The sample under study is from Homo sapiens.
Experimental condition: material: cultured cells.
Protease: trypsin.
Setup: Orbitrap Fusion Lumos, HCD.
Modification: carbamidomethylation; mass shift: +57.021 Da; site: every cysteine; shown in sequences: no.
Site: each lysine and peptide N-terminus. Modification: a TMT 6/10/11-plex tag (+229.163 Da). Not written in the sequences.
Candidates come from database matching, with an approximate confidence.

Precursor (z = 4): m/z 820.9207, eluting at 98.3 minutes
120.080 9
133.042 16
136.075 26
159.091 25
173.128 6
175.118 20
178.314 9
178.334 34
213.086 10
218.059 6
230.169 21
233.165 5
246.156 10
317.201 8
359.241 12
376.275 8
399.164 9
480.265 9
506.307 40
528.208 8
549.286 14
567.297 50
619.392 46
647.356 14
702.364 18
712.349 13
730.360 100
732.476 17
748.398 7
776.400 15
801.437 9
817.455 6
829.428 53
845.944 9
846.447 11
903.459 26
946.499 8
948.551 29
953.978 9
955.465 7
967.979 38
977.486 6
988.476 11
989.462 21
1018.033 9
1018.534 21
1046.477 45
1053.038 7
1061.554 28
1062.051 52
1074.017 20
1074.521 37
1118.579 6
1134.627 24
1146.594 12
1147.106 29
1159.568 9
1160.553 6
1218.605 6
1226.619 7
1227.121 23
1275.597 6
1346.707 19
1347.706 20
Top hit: SYSYVCGISSKDEPDWESLIFLAR
Confidence in the match: 99%
Molecular formula: C143[13C]8H228N32[15N]2O45S | Calculated mass: 3279.6528 Da | Explained intensity: 82% | Cleavages seen: 20 of 23 | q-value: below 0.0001 | Protein match: GMP synthase [glutamine-hydrolyzing] (GMPS, P49915) | Species: Homo sapiens | Residues the ladder does not order: S10-K11, P14-D15, E17-S18
Matched peaks: 730.360 (b4), 829.428 (b5), 1062.051 (y16^2 M+1), 567.297 (b3), 619.392 (y5), 1046.477 (b7), 506.307 (y4), 967.979 (b13^2), 1074.521 (b15^2 M+1), 948.551 (y8), 1061.554 (y16^2), 136.075 (immonium Y), 903.459 (b12^2), 159.091 (immonium W), 1134.627 (y9), 230.169 (whole tag), 989.462 (b6), 1018.534 (y15^2 M+1), 1347.706 (y11 M+1), 1074.017 (b15^2), 175.118 (y1), 1346.707 (y11), 702.364 (a4), 732.476 (y6), 133.042 (immonium C(cam)), 647.356 (int(SSKD)), 549.286 (b3-H2O), 712.349 (b4-H2O), 359.241 (y3), 846.447 (b11^2 M+1), 213.086 (int(PD)), 246.156 (y2), 1159.568 (b8), 120.080 (immonium F), 399.164 (int(PDW)), 801.437 (a5), 480.265 (b2), 1018.033 (y15^2), 845.944 (b11^2), 317.201 (b1), 528.208 (int(EPDW)), 1226.619 (y19^2), 1053.038 (y16-NH3^2), 218.059 (int(CG))